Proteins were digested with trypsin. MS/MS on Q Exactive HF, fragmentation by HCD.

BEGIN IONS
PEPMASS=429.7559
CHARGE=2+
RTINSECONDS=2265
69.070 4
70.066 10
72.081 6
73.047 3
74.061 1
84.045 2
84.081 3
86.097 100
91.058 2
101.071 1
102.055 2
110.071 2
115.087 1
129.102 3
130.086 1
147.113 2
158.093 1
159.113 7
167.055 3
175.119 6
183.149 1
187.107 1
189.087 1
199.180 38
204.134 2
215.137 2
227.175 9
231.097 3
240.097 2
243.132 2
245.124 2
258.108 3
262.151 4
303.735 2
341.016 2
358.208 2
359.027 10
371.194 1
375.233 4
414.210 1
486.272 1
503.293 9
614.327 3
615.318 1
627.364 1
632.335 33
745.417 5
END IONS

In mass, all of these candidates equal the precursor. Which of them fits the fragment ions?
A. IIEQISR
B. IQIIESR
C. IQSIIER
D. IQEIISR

A (IIEQISR). Tally of matched b and y ions: 7 for A, 3 for B, 2 for C and 5 for D.

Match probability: 0.99
Matched peaks: 84.045 [imm E-H2O], 86.097 [imm L/I], 101.071 [imm Q], 102.055 [imm E], 158.093 [y1-NH3], 175.119 [y1], 199.180 [a2], 215.137 [int IE-CO], 227.175 [b2], 240.097 [int EQ-H2O], 243.132 [int IE], 245.124 [y2-NH3], 258.108 [int EQ], 262.151 [y2], 358.208 [y3-NH3], 371.194 [int IEQ], 375.233 [y3], 503.293 [y4], 614.327 [y5-H2O], 632.335 [y5], 745.417 [y6]